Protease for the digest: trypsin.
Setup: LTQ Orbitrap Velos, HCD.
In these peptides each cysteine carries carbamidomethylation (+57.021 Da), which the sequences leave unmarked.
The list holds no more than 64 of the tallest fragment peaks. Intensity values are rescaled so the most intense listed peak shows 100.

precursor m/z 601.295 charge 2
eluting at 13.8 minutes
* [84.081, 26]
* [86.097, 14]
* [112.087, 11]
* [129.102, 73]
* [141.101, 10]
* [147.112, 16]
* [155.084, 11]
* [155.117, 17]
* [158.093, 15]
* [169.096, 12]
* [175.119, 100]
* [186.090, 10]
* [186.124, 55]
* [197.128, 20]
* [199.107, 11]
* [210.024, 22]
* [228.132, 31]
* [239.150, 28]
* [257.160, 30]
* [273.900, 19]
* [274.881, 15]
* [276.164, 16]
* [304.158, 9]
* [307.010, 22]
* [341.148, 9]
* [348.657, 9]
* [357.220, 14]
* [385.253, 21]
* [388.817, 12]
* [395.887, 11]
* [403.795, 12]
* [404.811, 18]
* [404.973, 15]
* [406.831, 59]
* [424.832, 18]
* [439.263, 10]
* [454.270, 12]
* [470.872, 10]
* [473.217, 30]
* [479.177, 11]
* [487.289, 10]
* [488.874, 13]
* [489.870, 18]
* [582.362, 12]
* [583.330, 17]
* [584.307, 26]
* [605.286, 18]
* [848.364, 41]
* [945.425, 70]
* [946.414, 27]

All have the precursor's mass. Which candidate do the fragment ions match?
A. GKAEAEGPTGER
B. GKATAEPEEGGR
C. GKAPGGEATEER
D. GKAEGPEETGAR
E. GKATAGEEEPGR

C = GKAPGGEATEER. Matched fragment ions of the b and y series: 6 for A, 5 for B, 8 for C, 5 for D and 5 for E.

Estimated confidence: very high
Fragment ions: 175.12 = y1+ | 304.16 = y2+ | 605.29 = y5+ | 848.36 = y8+ | 945.43 = y9+ | 473.22 = y9++ | 186.12 = b2+ | 257.16 = b3+ | 158.09 = y1-NH3+ | 169.10 = b2-NH3+ | 239.15 = b3-H2O+ | 84.08 = imm(K-NH3) | 112.09 = imm(R-NH3)